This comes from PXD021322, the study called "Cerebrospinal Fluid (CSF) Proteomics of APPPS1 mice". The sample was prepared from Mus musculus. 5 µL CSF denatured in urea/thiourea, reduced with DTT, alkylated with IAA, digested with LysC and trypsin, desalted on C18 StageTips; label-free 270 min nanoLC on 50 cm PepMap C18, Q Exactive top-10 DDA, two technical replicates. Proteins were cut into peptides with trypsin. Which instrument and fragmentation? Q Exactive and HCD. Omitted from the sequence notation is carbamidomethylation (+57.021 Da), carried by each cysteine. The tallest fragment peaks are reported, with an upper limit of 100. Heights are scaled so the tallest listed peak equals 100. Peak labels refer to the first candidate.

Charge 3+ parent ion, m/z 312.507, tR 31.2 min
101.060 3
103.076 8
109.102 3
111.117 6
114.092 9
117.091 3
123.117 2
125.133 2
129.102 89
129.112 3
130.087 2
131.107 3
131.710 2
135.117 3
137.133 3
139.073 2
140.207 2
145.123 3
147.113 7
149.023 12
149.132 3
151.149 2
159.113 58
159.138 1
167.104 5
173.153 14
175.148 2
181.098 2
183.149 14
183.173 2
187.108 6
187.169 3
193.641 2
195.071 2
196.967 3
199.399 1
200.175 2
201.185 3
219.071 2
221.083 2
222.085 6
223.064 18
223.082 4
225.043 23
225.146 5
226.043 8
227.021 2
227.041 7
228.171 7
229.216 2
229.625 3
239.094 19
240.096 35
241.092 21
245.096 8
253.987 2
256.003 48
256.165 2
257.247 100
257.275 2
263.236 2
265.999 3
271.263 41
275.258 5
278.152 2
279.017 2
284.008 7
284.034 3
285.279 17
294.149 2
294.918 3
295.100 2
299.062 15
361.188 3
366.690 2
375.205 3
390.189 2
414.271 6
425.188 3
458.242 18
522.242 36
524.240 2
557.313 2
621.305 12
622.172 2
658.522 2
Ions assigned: 147.113 = y(1) +K | 278.152 = y(2) +M | 425.188 = y(3) +M(ox) | 522.242 = y(4) +P | 621.305 = y(5) +V | 375.205 = y(6)++ +K | 187.108 = b(2) +SV | 414.271 = b(4) +KV | 256.165 = b(5)++ +P | 129.102 = y(1)-H2O | 130.087 = y(1)-NH3 | 361.188 = y(3)-CH4SO | 458.242 = y(4)-CH4SO | 557.313 = y(5)-CH4SO | 366.690 = y(6)-NH3++ | 159.113 = a(2)
Rank 1: SVKVPM(ox)MK (possible); SVKVPMM(ox)K (possible)
The peaks do not settle the modification site.